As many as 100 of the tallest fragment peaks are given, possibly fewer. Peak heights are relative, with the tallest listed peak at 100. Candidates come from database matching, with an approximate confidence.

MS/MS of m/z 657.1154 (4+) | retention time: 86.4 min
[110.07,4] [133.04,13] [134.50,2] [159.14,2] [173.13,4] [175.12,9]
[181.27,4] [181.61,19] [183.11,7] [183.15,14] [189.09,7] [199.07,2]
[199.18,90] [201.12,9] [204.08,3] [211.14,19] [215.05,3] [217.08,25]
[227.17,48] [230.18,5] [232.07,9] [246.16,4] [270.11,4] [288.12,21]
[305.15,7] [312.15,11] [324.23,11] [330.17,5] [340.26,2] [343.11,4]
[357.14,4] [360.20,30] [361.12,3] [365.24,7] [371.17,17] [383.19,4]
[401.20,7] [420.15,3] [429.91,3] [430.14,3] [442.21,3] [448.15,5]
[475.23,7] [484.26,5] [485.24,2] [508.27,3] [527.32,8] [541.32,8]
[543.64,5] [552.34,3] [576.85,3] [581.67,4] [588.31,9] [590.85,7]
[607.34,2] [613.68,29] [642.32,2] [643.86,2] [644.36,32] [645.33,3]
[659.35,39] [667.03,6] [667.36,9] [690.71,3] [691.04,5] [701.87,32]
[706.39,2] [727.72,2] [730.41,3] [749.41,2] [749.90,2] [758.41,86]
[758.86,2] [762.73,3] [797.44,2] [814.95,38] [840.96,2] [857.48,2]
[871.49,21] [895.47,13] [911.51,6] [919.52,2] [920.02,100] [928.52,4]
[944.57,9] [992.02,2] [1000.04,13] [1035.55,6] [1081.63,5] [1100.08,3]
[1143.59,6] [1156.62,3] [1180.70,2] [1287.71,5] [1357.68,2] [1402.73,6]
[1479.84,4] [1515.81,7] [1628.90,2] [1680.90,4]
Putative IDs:
#1 [TMT6plex]-LLLSEAC[Carbamidomethyl]PLILDYHVALDNAR [90%]
Precursor mass error: +4.8 ppm | Bond coverage: 8 of 20 | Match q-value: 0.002 | Measured neutral mass: 2624.432 Da | Order not shown by the fragments: L1-Y13
Peak assignments: imm H (110.07); imm C(cam) (133.04); y1 (175.12); y2 (246.16); y3 (360.20); y4 (475.23); y5 (588.31); y6-NH3 (642.32); y6 (659.35); y7 (758.41); y8 (895.47)

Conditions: organism=Escherichia coli. DH5-alpha E. coli grown in LB, lysed, trypsin-digested, TMT-labelled and multiplexed with varying carrier proteome and BSA; analysed on Orbitrap Fusion by data-dependent MS2 or SPS-MS3 with real-time search. Experimental condition: strain: DH5-alpha; material: cell lysate digest; medium: LB broth. Peptides were generated by digestion with trypsin. The mass spectrometer used was Orbitrap Fusion, with HCD as the fragmentation method.